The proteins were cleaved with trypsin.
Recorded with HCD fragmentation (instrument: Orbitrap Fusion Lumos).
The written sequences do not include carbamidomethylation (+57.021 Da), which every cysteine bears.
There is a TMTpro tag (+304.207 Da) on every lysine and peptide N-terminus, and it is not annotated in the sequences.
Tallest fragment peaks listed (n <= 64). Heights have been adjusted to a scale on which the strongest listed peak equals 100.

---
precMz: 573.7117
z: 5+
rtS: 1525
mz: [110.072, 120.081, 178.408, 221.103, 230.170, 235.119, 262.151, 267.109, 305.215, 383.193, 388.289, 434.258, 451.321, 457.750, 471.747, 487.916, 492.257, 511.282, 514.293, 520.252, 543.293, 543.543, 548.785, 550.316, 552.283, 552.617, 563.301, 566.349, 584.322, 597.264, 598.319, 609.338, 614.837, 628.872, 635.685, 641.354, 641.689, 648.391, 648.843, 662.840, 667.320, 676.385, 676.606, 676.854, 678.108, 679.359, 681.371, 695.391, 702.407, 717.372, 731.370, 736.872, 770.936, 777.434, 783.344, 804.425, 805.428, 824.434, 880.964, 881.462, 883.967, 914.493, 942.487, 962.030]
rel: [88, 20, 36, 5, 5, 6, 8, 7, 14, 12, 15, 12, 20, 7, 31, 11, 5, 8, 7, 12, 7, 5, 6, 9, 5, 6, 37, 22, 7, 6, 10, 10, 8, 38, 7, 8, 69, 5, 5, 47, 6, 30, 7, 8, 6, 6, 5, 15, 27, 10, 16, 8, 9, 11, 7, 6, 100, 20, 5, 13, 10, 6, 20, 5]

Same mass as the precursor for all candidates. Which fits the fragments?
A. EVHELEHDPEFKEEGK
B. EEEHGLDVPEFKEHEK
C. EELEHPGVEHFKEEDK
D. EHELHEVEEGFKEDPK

It is C, EELEHPGVEHFKEEDK. Match counts for b and y ions: 2 for A, 3 for B, 22 for C and 2 for D.

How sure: firm
Peak labels: 805.428 (b4); 110.072 (imm H); 641.689 (y11+++); 662.840 (b9++); 628.872 (y5++); 563.301 (b2); 471.747 (b5++); 676.385 (b3); 702.407 (y6++); 566.349 (y2); 942.487 (b5); 451.321 (y1); 120.081 (imm F); 824.434 (y4); 731.370 (b10++); 695.391 (y3); 305.215 (tag ion); 434.258 (b1); 520.252 (internal-PGVEH); 383.193 (internal-PGVE); 487.916 (b10+++); 777.434 (a4); 598.319 (b8++); 609.338 (y10+++); 770.936 (y7++); 267.109 (internal-EH); 514.293 (y7+++); 667.320 (internal-PGVEHF); 548.785 (b7++); 914.493 (a5); 235.119 (internal-HP); 648.391 (a3); 962.030 (y11++)